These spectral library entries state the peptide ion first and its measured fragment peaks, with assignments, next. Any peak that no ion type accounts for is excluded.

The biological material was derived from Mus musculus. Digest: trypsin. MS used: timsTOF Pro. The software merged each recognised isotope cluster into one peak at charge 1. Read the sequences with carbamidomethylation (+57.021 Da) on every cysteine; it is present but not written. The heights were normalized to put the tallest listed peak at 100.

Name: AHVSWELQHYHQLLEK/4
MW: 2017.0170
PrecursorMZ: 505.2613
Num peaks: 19
308.169 38 b3
377.191 15 b4-H2O
395.202 27 b4
465.754 16 y7(2+)
502.321 26 y4
563.268 18 b5-H2O
598.312 25 y9(2+)
630.381 36 y5
767.439 26 y6
823.406 25 b7
930.495 13 y7
1178.600 100 y9-NH3
1308.698 52 y10
1437.748 64 y11
1516.704 44 b12
1623.817 28 y12
1710.852 33 y13
1809.918 13 y14
2018.003 44 precursor
Reliability: firm, 99%

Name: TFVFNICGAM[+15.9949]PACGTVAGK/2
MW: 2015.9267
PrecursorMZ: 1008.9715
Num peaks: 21
348.190 5 b3
374.238 3 y4
495.256 3 b4
532.308 4 y6
591.291 3 b5-H2O
609.301 3 b5
692.340 3 y7
694.386 2 a6
704.377 3 b6-H2O
705.356 7 b6-NH3
722.386 15 b6
860.427 25 y9
976.974 3 precursor-CH4SO(2+)
1078.491 2 y11
1135.519 6 y12
1157.514 5 b10
1295.552 12 y13
1522.675 4 y15
1669.751 6 y16
1768.807 7 y17
2016.936 100 precursor
Reliability: firm, 99%

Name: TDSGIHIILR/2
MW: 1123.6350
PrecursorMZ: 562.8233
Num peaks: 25
217.083 3 b2
258.142 2 internal SGI
304.109 2 b3
343.124 3 b4-H2O
361.134 9 b4
364.232 2 internal IHI
395.201 6 internal SGIH
401.285 20 y3
411.270 7 y7(2+)
456.206 2 b5-H2O
477.316 3 internal IHII
514.369 48 y4
583.282 5 a6
593.265 3 b6-H2O
611.277 13 b6
651.428 100 y5
724.355 4 b7
764.510 15 y6
821.534 19 y7
837.449 3 b8
890.553 7 y8-H2O
891.539 2 y8-NH3
908.564 57 y8
1023.592 22 y9
1124.640 85 precursor
Reliability: firm, 99%